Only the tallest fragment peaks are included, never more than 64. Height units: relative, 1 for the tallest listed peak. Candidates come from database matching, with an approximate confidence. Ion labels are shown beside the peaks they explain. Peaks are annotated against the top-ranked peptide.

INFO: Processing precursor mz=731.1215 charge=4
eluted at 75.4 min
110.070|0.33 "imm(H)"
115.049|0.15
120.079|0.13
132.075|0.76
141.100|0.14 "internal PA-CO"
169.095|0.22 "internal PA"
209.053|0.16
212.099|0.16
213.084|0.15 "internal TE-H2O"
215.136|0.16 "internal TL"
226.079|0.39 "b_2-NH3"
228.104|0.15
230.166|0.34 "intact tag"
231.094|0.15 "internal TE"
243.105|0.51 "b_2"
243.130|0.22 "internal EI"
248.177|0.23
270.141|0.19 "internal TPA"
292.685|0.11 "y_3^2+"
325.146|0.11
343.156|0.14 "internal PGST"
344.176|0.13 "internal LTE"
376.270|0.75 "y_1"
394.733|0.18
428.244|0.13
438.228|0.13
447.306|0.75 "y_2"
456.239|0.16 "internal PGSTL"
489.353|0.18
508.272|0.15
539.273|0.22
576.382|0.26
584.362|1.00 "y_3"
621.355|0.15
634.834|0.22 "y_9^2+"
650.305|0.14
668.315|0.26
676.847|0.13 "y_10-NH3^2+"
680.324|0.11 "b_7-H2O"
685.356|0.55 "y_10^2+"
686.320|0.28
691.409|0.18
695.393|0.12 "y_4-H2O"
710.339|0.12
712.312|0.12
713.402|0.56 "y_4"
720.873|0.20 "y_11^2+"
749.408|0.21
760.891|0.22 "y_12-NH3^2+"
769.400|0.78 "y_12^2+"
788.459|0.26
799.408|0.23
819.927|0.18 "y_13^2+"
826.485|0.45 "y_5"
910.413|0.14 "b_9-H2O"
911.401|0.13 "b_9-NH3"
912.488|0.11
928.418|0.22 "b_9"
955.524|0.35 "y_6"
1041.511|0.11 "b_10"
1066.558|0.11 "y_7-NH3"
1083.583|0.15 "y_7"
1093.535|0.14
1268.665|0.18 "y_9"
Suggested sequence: NQPGSTLTEILETPATGQQELEHAK(+229.16) (0.99)
PTMs: a TMT 6/10/11-plex tag on K25 | Elemental formula: C122[13C]4H206N33[15N]O45 | Cleavages seen: 15 of 24 | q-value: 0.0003

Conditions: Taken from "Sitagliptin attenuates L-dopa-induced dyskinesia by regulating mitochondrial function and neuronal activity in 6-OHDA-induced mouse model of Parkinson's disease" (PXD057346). Sampled organism(s): Mus musculus. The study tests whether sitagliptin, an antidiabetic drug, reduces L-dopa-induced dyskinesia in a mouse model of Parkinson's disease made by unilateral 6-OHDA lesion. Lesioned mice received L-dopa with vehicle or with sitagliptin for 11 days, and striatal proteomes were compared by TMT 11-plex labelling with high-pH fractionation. The sample: run type: fraction series; material: striatum; mixed conditions: vehicle + L-dopa and sitagliptin + L-dopa; fraction: fraction 05. The protease here was trypsin. MS/MS on Orbitrap Exploris 240, fragmentation by HCD.